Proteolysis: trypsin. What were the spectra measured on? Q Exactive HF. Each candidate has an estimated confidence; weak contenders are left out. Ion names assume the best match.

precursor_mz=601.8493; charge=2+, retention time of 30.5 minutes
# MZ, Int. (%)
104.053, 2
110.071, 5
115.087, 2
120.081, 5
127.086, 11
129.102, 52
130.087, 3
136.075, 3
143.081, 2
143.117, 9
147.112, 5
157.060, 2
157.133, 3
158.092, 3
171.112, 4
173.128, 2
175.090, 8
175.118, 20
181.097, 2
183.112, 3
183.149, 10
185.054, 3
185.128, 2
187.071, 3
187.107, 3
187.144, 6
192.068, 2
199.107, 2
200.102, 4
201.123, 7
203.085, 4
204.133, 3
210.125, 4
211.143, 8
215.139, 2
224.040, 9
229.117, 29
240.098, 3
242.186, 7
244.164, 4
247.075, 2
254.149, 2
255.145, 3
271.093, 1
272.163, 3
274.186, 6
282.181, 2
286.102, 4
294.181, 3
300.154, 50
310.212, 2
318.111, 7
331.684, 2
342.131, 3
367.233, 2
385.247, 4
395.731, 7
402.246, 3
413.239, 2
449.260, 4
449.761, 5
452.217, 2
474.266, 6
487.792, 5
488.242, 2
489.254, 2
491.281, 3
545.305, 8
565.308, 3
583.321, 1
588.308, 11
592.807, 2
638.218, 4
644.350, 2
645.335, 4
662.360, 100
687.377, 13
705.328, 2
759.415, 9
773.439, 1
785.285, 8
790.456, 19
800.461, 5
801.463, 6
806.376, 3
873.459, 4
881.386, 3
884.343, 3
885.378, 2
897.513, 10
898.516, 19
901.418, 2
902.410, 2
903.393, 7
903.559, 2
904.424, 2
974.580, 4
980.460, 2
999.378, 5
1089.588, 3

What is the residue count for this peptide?
Residues: 11.

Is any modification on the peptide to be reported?
The answer is no.

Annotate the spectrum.
- immonium Y, 136.08
- int. GI-CO, 143.12
- int. AL-CO, 157.13
- y1-NH3+, 158.09
- int. GI, 171.11
- y1+, 175.12
- int. AL, 185.13
- int. DA, 187.07
- a2+, 201.12
- b2+, 229.12
- int. LK, 242.19
- a3+, 272.16
- b3+, 300.15
- y6++, 331.68
- a4+, 385.25
- y7++, 395.73
- y4+, 402.25
- b4+, 413.24
- y9++, 487.79
- y10++, 545.31
- y5+, 565.31
- y6-NH3+, 645.34
- y6+, 662.36
- y7+, 790.46
- y9+, 974.58

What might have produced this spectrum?
IDALKPYGGIR
Est. probability: 99%
Close rivals: n/a
Looks chimeric with: DSTPLVNAEVR, 2+, precursor 600.81. Ions: y2+ 274.19, y4+ 474.27, y5+ 588.31, y6+ 687.38, y7+ 800.46, y8+ 897.51